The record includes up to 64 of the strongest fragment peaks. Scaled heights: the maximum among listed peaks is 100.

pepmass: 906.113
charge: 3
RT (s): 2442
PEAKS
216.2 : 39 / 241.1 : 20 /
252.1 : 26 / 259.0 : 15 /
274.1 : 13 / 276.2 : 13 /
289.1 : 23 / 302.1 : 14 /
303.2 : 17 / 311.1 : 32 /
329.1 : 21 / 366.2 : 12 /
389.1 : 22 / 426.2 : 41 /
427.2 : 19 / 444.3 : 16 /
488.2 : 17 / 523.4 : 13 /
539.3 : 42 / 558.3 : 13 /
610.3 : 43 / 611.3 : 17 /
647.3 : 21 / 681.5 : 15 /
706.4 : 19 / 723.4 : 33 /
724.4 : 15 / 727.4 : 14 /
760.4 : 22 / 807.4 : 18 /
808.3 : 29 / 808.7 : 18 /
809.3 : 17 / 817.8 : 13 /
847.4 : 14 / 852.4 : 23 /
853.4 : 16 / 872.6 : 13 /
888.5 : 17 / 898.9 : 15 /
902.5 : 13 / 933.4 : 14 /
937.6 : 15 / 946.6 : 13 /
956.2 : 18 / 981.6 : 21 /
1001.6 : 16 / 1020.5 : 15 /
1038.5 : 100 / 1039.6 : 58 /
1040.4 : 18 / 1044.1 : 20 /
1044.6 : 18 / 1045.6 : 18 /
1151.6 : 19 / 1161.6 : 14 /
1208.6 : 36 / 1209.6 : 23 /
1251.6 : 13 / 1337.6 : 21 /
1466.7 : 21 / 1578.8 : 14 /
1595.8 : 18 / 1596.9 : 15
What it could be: {"SKLDWESFKEEEGIGEELAIHNR": "99%"}
Calculated mass: 2715.3140 Da; Cleavages seen: 17 of 22; From protein: Craniofacial development protein 1 (CFDP1, Q9UEE9); Protein positions: 244-266; Species: Homo sapiens; Observed mass: 2715.317 Da; Residues the ladder does not order: S1-K2, E6-K9, N22-R23
Labelled peaks: y2 (289.1), y3 (426.2), y4 (539.3), y5 (610.3), y6 (723.4), y7 (852.4), y8 (981.6), y9 (1038.5), y10 (1151.6), y11 (1208.6), y12 (1337.6), y13 (1466.7), y14 (1595.8), y18++ (1044.1), b2 (216.2), b3 (329.1), b4 (444.3), b16++ (933.4), y6-NH3 (706.4), y9-H2O (1020.5), b3-H2O (311.1), b11-H2O++ (681.5), y5 13C (611.3), y6 13C (724.4), y7 13C (853.4), y9 13C (1039.6), y11 13C (1209.6), y14 13C (1596.9)

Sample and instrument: Taxon: Homo sapiens. The proteins had been digested by trypsin. The peptide ions were fragmented by HCD; the mass spectrometer was LTQ Orbitrap. Expect fragment mass errors of up to 0.5 m/z.